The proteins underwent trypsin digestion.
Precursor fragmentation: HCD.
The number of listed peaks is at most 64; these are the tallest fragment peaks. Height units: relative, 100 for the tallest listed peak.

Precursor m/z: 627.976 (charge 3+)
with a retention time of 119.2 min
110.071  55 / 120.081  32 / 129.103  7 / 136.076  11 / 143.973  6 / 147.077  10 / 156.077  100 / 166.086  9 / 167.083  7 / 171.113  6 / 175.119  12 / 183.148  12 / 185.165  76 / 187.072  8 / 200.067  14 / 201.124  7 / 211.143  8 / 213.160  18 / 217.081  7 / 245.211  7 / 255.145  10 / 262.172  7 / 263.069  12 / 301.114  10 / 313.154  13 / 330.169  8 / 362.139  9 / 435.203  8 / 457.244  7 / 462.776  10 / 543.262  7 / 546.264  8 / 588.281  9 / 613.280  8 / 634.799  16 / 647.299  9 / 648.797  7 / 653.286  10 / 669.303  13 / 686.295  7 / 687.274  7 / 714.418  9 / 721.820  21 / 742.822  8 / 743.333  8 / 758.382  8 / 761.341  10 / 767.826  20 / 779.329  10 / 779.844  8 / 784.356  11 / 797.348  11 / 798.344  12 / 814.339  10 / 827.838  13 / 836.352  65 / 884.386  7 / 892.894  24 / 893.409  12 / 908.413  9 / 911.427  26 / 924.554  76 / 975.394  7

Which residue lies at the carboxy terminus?
It is lysine (K).

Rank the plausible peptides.
DM[Oxidation]VLATNPLLESFGC[Carbamidomethyl]AK
Conf.: 99%
Other candidates: n/a

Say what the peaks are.
435.203: y4, 669.303: y6, 798.344: y7, 911.427: y8, 263.069: b2, 362.139: b3, 546.264: b5, 647.299: b6, 761.341: b7, 129.103: y1-H2O, 201.124: y2-NH3, 893.409: y8-H2O, 743.333: b7-H2O, 120.081: F immonium